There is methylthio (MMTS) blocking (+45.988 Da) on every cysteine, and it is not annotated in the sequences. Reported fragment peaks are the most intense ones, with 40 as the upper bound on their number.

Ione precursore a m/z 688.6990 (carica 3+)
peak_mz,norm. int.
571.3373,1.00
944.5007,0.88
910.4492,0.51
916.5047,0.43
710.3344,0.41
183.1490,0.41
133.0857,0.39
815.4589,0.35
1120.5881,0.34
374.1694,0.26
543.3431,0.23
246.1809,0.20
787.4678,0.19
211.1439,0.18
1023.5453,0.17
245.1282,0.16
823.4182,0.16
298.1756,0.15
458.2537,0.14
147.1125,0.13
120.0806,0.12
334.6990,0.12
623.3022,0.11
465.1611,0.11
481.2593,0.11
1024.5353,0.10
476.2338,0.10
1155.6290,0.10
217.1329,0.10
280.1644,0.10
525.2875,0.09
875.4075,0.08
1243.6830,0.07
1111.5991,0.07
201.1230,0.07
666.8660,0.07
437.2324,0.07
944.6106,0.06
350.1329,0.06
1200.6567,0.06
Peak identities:
ion	m/z
b5	571.34
b8	944.50
y8	910.45
a8	916.50
y6	710.33
int. LP-28	183.15
b7	815.46
y10	1120.59
int. PFE	374.17
a5	543.34
y2	246.18
a7	787.47
int. LP	211.14
int. PF	245.13
y7	823.42
int. PLS	298.18
b4	458.25
y1	147.11
imm F	120.08
b6^2	334.70
y5	623.30
int. SFDD	465.16
b9-17	1024.54
y4	476.23
int. PF-28	217.13
int. PLS-18	280.16
int. LS	201.12
int. SFD	350.13
Likeliest peptide: RGMILPFEPLSISFDDVK
ID confidence: very strong, 99%
Runners-up: none in contention
Formula: C95H150N22O27S; Precursor mass error: -0.5 ppm; Matched intensity: 84%; Backbone bonds with an ion: 12 of 17; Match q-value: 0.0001; Measured neutral mass: 2063.075 Da

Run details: Sample from Marchantia polymorpha. Enzyme used for proteolysis: trypsin. MS/MS on Orbitrap Exploris 480, fragmentation by HCD.